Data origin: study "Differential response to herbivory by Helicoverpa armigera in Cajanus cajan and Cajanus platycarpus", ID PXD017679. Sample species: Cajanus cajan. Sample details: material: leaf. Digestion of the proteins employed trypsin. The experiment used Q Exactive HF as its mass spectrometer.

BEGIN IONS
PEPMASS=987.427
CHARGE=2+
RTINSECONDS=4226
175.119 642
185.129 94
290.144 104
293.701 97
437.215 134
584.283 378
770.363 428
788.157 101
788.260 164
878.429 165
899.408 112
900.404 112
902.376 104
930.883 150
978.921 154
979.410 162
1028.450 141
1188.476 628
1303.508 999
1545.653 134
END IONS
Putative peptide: IGSGNNKDC[+57.0215]EEWFFDR
Certainty: 99%
Could also be: none in contention
Molecular formula: C85H120N24O29S; Monoisotopic mass: 1972.8374 Da; Explained intensity: 84%; Cleavages seen: 12 of 15; Protein's organism: Cajanus cajan; Precursor neutral mass: 1972.839 Da; Cleavage: one end was not made by the enzyme; Order not fixed by the main ion series: S3-N5, N6-K7
Identified fragments:
175.119 → y1 +R
290.144 → y2 +D
437.215 → y3 +F
584.283 → y4 +F
770.363 → y5 +W
899.408 → y6 +E
1028.450 → y7 +E
1188.476 → y8 +C[+57.0215]
1303.508 → y9 +D
1545.653 → y11 +NK
902.376 → y14^2 +SGN
930.883 → y15^2 +G
978.921 → precursor-NH3^2
900.404 → y6 iso1